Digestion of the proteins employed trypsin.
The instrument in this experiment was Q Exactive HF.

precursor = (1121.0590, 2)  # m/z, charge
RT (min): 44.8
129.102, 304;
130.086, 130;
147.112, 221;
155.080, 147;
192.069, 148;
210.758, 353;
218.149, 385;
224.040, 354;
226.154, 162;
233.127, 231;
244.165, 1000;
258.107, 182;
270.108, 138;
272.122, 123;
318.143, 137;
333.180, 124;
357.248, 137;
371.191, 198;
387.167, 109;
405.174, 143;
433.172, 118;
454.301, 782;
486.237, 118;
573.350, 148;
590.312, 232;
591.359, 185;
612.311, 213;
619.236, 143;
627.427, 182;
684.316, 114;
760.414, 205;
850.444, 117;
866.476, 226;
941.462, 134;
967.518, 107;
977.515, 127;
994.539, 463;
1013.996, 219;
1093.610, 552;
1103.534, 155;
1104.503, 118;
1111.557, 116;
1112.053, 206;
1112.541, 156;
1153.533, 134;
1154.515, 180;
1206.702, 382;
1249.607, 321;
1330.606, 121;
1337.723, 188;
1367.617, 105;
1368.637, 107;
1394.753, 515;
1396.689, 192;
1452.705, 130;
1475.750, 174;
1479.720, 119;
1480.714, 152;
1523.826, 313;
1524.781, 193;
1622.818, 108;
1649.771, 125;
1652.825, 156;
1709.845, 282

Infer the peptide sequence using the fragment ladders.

Precursor at m/z 1121.0590 and 2+, hence neutral mass 2240.103 Da.

Stepping through the y ions from the C-terminus, beginning from water plus a proton (19.018):
y1 147.112: +128.094 = K
y2 244.165: +97.053 = P
y3 357.248: +113.083 = L/I
y4 454.301: +97.053 = P
y5 591.359: +137.058 = H
y7 866.476: +275.117 = a mass that would fit F + Q, or K + M(+15.99)
y8 994.539: +128.063 = Q
y9 1093.610: +99.071 = V
y10 1206.702: +113.092 = L/I
y11 1337.723: +131.021 = M
y12 1394.753: +57.030 = G
y14 1652.825: +258.072 = possibly E + E
y15 1709.845: +57.020 = G
Last y ion to whole peptide (MH+): 531.27 = a gap, left open

Together the steps give {531.27}G{258.072}GMLVQ{275.117}HPLPK, with each open stretch written as its mass. L = Leu or Ile.

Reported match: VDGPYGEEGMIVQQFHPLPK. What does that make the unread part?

531.27 Da is VDGPY, whose residues add up to 531.233.
258.072 Da is EE, whose residues add up to 258.085.
275.117 Da is QF, whose residues add up to 275.127.
Peptide mass: 2240.094 Da (calculated).

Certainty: near certain
Assignments:
- y1-H2O, 129.10
- y1-NH3, 130.09
- y1, 147.11
- internal GP, 155.08
- y2-H2O, 226.15
- y2, 244.17
- internal DGP, 270.11
- b3, 272.12
- internal GPY, 318.14
- y3, 357.25
- internal DGPY, 433.17
- y4, 454.30
- y5, 591.36
- y7, 866.48
- y8-NH3, 977.52
- y8, 994.54
- y18 2+, 1014.00
- y9, 1093.61
- precursor-H2O 2+, 1112.05
- precursor-NH3 2+, 1112.54
- y10, 1206.70
- y11, 1337.72
- y12, 1394.75
- y13, 1523.83
- y14, 1652.83
- y15, 1709.85